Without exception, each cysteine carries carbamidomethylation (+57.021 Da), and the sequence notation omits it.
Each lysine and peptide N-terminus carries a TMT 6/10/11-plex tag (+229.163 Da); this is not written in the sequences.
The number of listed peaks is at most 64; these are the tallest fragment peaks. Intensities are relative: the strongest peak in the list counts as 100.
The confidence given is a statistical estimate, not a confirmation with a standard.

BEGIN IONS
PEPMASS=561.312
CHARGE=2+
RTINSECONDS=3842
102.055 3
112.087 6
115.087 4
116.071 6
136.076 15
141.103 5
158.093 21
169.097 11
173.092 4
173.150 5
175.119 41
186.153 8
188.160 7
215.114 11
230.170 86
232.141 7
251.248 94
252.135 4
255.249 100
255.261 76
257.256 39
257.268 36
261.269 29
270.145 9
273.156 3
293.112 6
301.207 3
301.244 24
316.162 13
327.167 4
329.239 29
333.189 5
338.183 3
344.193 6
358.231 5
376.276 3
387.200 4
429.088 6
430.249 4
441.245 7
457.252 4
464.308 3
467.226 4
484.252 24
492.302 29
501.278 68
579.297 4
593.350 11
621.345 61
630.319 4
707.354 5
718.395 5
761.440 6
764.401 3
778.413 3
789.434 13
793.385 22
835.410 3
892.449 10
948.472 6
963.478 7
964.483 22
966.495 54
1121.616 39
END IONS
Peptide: VYEPATGR
Estimated confidence: very high, 99%
PTMs: only the fixed ones
Molecular formula: C47[13C]4H81N12[15N]O15
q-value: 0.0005
Protein's organism: Cyprinodon variegatus
Measured neutral mass: 1120.609 Da
Residues whose order the peaks leave open: none
What each peak is: y1 175.119 | y2 232.141 | y3 333.189 | y5 501.278 | y6 630.319 | y7 793.385 | b1 329.239 | b2 492.302 | b3 621.345 | b4 718.395 | b5 789.434 | y1-NH3 158.093 | y2-NH3 215.114 | y3-NH3 316.162 | y4-NH3 387.200 | y5-NH3 484.252 | a1 301.244 | a2 464.308 | a3 593.350 | a5 761.440 | precursor 1121.616 | int(PAT-H2O) 252.135 | int(PAT) 270.145 | int(PATG) 327.167 | E immonium 102.055 | R-NH3 immonium 112.087 | Y immonium 136.076 | tag ion 230.170

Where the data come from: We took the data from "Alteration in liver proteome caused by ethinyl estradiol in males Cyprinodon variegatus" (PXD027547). Sample origin: Cyprinodon variegatus. Recorded for this sample: run type: fraction series; material: liver; sex: male; TMT mix: 5 ethinyl estradiol 100 ng/L pools and 5 solvent control (DMSO) pools; time: 7 days exposure. Digestion protease: trypsin. Spectrometer: LTQ Orbitrap Elite.